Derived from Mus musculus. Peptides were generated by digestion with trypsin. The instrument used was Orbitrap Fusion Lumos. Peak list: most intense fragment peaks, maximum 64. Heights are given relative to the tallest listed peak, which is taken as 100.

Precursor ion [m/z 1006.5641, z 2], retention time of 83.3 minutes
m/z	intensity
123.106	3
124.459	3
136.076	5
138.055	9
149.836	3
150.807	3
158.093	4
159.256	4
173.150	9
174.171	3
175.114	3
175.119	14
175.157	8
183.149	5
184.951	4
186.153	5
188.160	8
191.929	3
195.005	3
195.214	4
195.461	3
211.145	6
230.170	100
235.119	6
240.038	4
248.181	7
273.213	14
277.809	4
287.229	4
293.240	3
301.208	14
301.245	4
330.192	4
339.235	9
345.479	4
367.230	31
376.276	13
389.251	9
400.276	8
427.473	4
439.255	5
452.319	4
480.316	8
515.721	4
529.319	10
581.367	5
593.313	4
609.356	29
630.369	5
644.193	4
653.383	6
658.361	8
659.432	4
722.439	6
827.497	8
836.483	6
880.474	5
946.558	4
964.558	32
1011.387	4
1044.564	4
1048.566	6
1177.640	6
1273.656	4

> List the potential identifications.
  [+229.1629]-HLEINPDHPIVETLR (very high, 99%)

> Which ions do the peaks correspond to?
y1-NH3 = 158.093; y1 = 175.119; whole tag = 230.170; a1 = 339.235; b1 = 367.230; y3 = 389.251; int. PIVE = 439.255; a2 = 452.319; b2 = 480.316; a3 = 581.367; b8++ = 593.313; b3 = 609.356; int. PIVETL = 653.383; b4 = 722.439; y7 = 827.497; b5 = 836.483; y8 = 964.558; b7 = 1048.566; y11-NH3 = 1273.656

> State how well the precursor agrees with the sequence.
With a calculated m/z of 1006.5600, the error comes to +4.1 ppm.

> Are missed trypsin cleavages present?
Count: 0.

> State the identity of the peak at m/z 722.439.
At m/z 722.439 the ion is b4, which denotes the first 4 residues (HLEI), charge 1+.

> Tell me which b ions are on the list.
b1, b2, b3, b4, b5, b7 and b8.